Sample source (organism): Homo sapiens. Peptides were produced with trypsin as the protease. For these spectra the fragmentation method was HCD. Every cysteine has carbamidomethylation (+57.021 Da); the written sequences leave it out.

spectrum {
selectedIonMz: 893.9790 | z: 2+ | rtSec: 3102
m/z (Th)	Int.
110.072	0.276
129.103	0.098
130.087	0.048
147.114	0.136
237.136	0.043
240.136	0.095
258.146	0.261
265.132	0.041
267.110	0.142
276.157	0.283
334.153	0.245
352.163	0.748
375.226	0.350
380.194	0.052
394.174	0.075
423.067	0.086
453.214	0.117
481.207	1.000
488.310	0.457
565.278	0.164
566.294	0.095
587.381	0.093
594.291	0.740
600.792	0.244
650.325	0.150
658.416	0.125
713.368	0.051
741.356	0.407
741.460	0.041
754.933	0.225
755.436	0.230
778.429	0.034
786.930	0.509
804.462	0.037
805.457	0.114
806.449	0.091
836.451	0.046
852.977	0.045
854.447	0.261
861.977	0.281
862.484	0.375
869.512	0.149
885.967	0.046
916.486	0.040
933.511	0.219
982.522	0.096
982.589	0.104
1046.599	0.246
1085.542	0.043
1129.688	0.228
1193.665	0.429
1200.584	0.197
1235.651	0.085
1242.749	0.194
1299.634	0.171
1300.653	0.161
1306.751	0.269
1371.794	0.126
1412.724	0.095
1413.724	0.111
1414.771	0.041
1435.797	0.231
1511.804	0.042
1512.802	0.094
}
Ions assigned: y_1+ = 147.114 | y_2+ = 276.157 | y_3+ = 375.226 | y_4+ = 488.310 | y_5+ = 587.381 | y_6+ = 658.416 | y_7+ = 805.457 | y_8+ = 933.511 | y_9+ = 1046.599 | y_10+ = 1193.665 | y_11+ = 1306.751 | y_12+ = 1435.797 | y_13++ = 786.930 | b_3+ = 352.163 | b_4+ = 481.207 | b_5+ = 594.291 | b_6+ = 741.356 | b_7+ = 854.447 | b_9++ = 565.278 | b_10+ = 1200.584 | b_10++ = 600.792 | b_11+ = 1299.634 | b_11++ = 650.325 | b_12+ = 1412.724 | b_13+ = 1511.804 | y_1-H2O+ = 129.103 | y_1-NH3+ = 130.087 | y_2-H2O+ = 258.146 | y_8-CH4SO+ = 869.512 | y_8-NH3+ = 916.486 | y_11-CH4SO+ = 1242.749 | y_12-CH4SO+ = 1371.794 | y_13-CH4SO++ = 754.933 | b_3-H2O+ = 334.153 | b_11-CH4SO+ = 1235.651 | a_4+ = 453.214 | a_5+ = 566.294 | a_6+ = 713.368 | p-CH4SO++ = 861.977 | VH internal = 237.136 | HE internal = 267.110 | HEL internal = 380.194 | Imm-H = 110.072 | y_13-CH4SO++ 13C = 755.436 | p-CH4SO++ 13C = 862.484 | b_12+ 13C = 1413.724
Rank 1: DVHELFLQM[Oxidation]AVLVEK, 0.99
Molecular formula: C81H131N19O24S
Matched intensity: 89%
Bonds covered: 13 of 14
Source protein: Syntaxin-11 (STX11, O75558)
Residues: 223-237
Species: Homo sapiens
Residues whose order the peaks leave open: D1-V2